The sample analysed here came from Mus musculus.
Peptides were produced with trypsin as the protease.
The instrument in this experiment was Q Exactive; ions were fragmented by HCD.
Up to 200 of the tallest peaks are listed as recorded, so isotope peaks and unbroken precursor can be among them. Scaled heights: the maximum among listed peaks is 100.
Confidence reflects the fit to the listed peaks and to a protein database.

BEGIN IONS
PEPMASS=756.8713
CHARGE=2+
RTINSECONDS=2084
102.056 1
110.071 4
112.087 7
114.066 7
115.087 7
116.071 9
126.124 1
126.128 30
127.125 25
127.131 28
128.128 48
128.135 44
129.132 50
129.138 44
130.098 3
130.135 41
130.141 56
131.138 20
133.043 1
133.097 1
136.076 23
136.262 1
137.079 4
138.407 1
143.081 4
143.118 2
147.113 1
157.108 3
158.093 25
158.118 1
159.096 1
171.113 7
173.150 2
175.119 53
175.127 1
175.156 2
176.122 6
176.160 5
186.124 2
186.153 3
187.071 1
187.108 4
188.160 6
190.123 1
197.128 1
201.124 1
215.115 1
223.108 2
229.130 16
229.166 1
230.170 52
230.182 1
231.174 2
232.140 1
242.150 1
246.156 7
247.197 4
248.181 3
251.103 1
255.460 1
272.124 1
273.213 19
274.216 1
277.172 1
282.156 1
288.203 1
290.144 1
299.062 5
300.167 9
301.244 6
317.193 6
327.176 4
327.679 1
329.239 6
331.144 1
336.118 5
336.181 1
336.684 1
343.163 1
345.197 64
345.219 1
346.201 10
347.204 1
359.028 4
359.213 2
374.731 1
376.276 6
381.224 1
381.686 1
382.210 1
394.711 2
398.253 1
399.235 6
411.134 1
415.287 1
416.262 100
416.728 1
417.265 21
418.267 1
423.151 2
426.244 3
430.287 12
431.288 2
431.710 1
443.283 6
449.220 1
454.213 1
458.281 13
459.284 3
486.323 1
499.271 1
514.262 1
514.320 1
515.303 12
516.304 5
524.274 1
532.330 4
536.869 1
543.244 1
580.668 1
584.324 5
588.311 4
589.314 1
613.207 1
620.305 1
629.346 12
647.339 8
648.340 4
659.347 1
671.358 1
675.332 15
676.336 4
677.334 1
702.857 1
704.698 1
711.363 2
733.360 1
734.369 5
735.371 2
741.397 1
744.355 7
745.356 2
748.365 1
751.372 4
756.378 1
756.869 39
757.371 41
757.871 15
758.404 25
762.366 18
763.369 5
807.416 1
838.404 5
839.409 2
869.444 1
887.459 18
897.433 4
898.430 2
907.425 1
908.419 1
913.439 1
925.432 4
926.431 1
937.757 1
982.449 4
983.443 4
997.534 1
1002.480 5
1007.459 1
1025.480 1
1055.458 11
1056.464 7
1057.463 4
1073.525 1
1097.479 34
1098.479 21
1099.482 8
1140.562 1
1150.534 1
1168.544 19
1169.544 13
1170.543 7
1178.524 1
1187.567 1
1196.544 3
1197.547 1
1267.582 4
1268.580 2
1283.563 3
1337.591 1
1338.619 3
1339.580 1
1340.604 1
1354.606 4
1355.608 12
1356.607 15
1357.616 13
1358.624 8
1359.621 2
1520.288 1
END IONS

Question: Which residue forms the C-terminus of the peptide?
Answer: That is arginine (R).

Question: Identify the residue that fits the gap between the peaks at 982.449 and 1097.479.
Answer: The gap is 115.030, which matches aspartate (D), residue mass 115.027.

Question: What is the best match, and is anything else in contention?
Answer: (+229.16)-DLGC(+57.02)SYGDVAAR
Estimated confidence: very high, 99%
Runners-up: none in contention

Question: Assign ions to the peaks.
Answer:
175.119 → y(1)
246.156 → y(2)
317.193 → y(3)
416.262 → y(4)
588.311 → y(6)
751.372 → y(7)
838.404 → y(8)
1055.458 → y(10)
1168.544 → y(11)
345.197 → b(1)
458.281 → b(2)
515.303 → b(3)
675.332 → b(4)
762.366 → b(5)
925.432 → b(6)
982.449 → b(7)
1097.479 → b(8)
1196.544 → b(9)
1267.582 → b(10)
1338.619 → b(11)
157.108 → y(1)-H2O
158.093 → y(1)-NH3
229.130 → y(2)-NH3
300.167 → y(3)-NH3
398.253 → y(4)-H2O
399.235 → y(4)-NH3
514.262 → y(5)-NH3
733.360 → y(7)-H2O
1150.534 → y(11)-H2O
744.355 → b(5)-H2O
907.425 → b(6)-H2O
430.287 → a(2)
647.339 → a(4)
734.369 → a(5)
897.433 → a(6)
756.869 → prec 2+
115.087 → int(AA-CO)
143.081 → int(AA)
143.118 → int(LG-CO)
171.113 → int(LG)
223.108 → int(SY-CO)
242.150 → int(VAA)
251.103 → int(SY)
272.124 → int(GDV)
331.144 → int(LGC(+57.02))
336.118 → int(YGD)
343.163 → int(GDVA)
411.134 → int(C(+57.02)SY)
423.151 → int(SYGD)
112.087 → R-NH3 immonium
133.043 → C(cam) immonium
136.076 → Y immonium
230.170 → cleaved tag
126.124 → reporter
126.128 → reporter
127.125 → reporter
127.131 → reporter
128.128 → reporter
128.135 → reporter
129.132 → reporter
129.138 → reporter
130.135 → reporter
130.141 → reporter
131.138 → reporter
137.079 → Y immonium iso1
159.096 → y(1)-NH3 iso1
176.122 → y(1) iso1
231.174 → cleaved tag iso1
346.201 → b(1) iso1
347.204 → b(1) iso2
417.265 → y(4) iso1
418.267 → y(4) iso2
431.288 → a(2) iso1
459.284 → b(2) iso1
516.304 → b(3) iso1
589.314 → y(6) iso1
648.340 → a(4) iso1
676.336 → b(4) iso1
677.334 → b(4) iso2
735.371 → a(5) iso1
745.356 → b(5)-H2O iso1
757.371 → prec 2+ iso1
757.871 → prec 2+ iso2
763.369 → b(5) iso1
839.409 → y(8) iso1
898.430 → a(6) iso1
926.431 → b(6) iso1
1056.464 → y(10) iso1
1057.463 → y(10) iso2
1098.479 → b(8) iso1
1099.482 → b(8) iso2
1169.544 → y(11) iso1
1170.543 → y(11) iso2
1197.547 → b(9) iso1
1268.580 → b(10) iso1

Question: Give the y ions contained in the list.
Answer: y1, y2, y3, y4, y6, y7, y8, y10 and y11.

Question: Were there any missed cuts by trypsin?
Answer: None.